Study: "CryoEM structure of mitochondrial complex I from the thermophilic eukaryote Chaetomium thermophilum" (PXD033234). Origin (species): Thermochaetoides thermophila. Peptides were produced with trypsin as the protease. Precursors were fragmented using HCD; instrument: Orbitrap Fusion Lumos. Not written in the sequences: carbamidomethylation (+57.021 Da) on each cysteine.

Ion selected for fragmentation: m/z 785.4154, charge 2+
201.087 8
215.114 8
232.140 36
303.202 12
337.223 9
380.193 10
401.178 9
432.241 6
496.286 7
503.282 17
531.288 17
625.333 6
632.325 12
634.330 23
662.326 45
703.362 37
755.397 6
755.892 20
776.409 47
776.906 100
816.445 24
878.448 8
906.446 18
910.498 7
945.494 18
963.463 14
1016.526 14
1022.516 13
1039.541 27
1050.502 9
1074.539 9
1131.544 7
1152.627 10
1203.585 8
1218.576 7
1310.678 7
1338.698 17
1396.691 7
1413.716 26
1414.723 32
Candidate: RPIEETLAEIGEGR 0.99
Chemical formula: C66H112N20O24; Monoisotopic mass: 1568.8158 Da; Error: +0.3 ppm; Intensity explained: 57%; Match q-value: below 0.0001; Source protein: NADH-ubiquinone oxidoreductase-like protein (CTHT_0016630, G0S2B3); Protein positions: 153-166; Precursor neutral mass: 1568.816 Da
Peak labels:
201.087 8 internal-AE
215.114 8 y2-NH3
232.140 36 y2
303.202 12 ?
337.223 9 ?
380.193 10 ?
401.178 9 y4-NH3
432.241 6 ?
496.286 7 b4
503.282 17 ?
531.288 17 y5
625.333 6 b5
632.325 12 ?
634.330 23 ?
662.326 45 ?
703.362 37 ?
755.397 6 ?
755.892 20 ?
776.409 47 precursor-H2O^2
776.906 100 precursor-NH3^2
816.445 24 ?
878.448 8 ?
906.446 18 ?
910.498 7 b8
945.494 18 y9
963.463 14 ?
1016.526 14 ?
1022.516 13 b9-NH3
1039.541 27 b9
1050.502 9 ?
1074.539 9 y10
1131.544 7 ?
1152.627 10 b10
1203.585 8 y11
1218.576 7 ?
1310.678 7 ?
1338.698 17 b12
1396.691 7 y13-NH3
1413.716 26 y13
1414.723 32 y13 iso1